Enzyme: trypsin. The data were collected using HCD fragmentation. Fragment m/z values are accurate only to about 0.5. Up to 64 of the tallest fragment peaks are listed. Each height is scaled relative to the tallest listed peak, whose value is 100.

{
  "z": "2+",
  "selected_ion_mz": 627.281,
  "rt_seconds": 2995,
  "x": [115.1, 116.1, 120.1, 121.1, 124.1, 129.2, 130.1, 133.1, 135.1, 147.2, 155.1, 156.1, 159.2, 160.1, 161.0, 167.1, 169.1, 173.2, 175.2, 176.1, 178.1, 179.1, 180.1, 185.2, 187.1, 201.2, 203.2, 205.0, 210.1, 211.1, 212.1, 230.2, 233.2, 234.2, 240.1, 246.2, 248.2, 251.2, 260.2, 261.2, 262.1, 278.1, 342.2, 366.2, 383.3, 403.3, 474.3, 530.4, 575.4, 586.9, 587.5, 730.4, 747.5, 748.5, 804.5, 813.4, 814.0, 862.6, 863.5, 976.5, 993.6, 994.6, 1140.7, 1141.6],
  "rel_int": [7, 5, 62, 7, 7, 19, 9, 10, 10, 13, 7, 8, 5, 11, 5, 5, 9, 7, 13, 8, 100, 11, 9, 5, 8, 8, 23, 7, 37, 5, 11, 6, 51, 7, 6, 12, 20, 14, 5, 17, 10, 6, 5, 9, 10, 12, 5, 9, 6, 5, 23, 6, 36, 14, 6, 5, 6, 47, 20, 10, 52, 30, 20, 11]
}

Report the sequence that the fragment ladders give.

Precursor: m/z 627.281; charge: 2+; neutral mass: 1252.547 Da.

y ladder, starting at 19.018 for water plus a proton, read from the C-terminus:
y1 175.2: +156.2 = R
y2 246.2: +71.0 = A
y3 383.3: +137.1 = H
y4 530.4: +147.1 = F
y5 587.5: +57.1 = G
y6 747.5: +160.0 = C(+57.02)
y7 862.6: +115.1 = D
y8 993.6: +131.0 = M
y9 1140.7: +147.1 = F
From: last y ion; to: whole peptide (MH+); difference: 112.9 = L/I

IFMDC(+57.02)GFHAR matches; calculated mass 1252.548 Da. These steps cannot tell L from I.

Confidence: 99%
Fragment matches: 175.2 -> y1 | 246.2 -> y2 | 383.3 -> y3 | 530.4 -> y4 | 587.5 -> y5 | 747.5 -> y6 | 862.6 -> y7 | 993.6 -> y8 | 1140.7 -> y9 | 261.2 -> b2 | 730.4 -> y6-NH3 | 976.5 -> y8-NH3 | 233.2 -> a2 | 120.1 -> immonium F | 748.5 -> y6+i | 863.5 -> y7+i | 994.6 -> y8+i | 1141.6 -> y9+i